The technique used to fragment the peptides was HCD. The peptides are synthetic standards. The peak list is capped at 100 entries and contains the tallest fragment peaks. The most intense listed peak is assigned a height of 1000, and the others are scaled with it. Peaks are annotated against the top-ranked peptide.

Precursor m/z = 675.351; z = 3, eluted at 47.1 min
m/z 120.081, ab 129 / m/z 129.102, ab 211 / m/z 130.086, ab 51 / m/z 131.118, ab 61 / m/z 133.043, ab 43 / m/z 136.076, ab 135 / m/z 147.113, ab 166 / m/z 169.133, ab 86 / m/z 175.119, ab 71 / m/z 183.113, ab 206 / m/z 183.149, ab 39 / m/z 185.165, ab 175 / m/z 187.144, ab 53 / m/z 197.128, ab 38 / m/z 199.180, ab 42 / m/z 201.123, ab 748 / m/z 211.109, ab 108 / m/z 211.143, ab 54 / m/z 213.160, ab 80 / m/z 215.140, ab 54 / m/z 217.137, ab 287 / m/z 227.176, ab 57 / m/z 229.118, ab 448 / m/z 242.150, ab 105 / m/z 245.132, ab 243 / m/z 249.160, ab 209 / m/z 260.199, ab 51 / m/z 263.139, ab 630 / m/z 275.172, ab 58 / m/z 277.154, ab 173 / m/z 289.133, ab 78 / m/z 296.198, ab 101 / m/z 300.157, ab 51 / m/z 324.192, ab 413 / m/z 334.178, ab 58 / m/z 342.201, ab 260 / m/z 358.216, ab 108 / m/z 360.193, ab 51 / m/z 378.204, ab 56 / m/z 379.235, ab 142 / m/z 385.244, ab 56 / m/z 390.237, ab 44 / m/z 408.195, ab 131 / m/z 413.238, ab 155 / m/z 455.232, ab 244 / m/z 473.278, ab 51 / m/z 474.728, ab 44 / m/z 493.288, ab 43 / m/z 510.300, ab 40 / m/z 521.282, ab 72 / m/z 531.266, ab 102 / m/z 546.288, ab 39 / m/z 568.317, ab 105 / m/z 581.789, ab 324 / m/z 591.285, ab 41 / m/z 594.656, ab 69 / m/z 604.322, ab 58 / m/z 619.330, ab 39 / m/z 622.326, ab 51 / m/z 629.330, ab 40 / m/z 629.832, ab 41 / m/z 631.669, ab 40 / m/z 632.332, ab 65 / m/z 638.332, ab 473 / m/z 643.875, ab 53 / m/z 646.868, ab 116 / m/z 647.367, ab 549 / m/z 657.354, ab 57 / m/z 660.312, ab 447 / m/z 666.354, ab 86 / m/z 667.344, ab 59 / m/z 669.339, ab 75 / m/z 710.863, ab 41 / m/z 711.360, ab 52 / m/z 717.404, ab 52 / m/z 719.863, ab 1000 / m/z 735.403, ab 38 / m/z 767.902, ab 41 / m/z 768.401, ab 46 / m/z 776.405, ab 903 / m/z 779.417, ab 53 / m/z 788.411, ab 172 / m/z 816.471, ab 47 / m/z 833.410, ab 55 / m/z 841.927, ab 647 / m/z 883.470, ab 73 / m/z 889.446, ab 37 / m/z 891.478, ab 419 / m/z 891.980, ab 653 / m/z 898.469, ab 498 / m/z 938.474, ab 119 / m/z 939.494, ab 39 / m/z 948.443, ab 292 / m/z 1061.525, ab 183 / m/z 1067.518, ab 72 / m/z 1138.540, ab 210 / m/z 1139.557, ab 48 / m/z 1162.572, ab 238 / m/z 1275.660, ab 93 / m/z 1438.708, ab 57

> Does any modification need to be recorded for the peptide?
Yes, this peptide carries carbamidomethylation on C10 and carbamidomethylation on C13.

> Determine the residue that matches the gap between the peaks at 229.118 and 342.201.
It works out to 113.083, which fits leucine or isoleucine (L/I) (residue mass 113.084).

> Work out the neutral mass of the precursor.
In daltons, 2023.031, from (m/z − 1.00728) × 3.

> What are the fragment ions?
mz,ion
147.113,y1+ +K
275.172,y2+ +Q
660.312,y5+ +PC[+57.0215]Q
788.411,y6+ +K
948.443,y7+ +C[+57.0215]
474.728,y7++
1061.525,y8+ +L
531.266,y8++
1162.572,y9+ +T
581.789,y9++
1275.660,y10+ +L
638.332,y10++
1438.708,y11+ +Y
719.863,y11++
776.405,y12++ +L
841.927,y13++ +M
898.469,y14++ +I
229.118,b2+ +EV
342.201,b3+ +I
129.102,y1-H2O+
130.086,y1-NH3+
629.330,y10-H2O++
710.863,y11-H2O++
833.410,y13-NH3++
939.494,y15-NH3++
211.109,b2-H2O+
324.192,b3-H2O+
455.232,b4-H2O+
568.317,b5-H2O+
201.123,a2+
185.165,int(VI-CO)
187.144,int(LT-CO)
197.128,int(LT-H2O)
213.160,int(VI)
215.140,int(LT)
217.137,int(IM-CO)
245.132,int(IM)
249.160,int(LY-CO)
277.154,int(LY)
289.133,int(C[+57.0215]K)
358.216,int(IML)
360.193,int(YLT-H2O)
378.204,int(YLT)
390.237,int(LYL)
408.195,int(MLY)
521.282,int(IMLY)
133.043,C(cam) immonium
136.076,Y immonium
629.832,y10-H2O++ isotope
711.360,y11-H2O++ isotope

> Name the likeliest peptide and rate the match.
  EVIMLYLTLC[+57.0215]KPC[+57.0215]QQK [99%]

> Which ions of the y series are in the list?
y1, y2, y5, y6, y7, y8, y9, y10, y11, y12, y13 and y14.

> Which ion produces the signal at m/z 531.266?
Identity of m/z 531.266: y8++ - the last 8 residues (LCKPCQQK), charge 2+.

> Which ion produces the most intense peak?
m/z 719.863 is labelled y11++, which refers to the last 11 residues (YLTLCKPCQQK), charge 2+.

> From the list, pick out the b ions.
b2 and b3.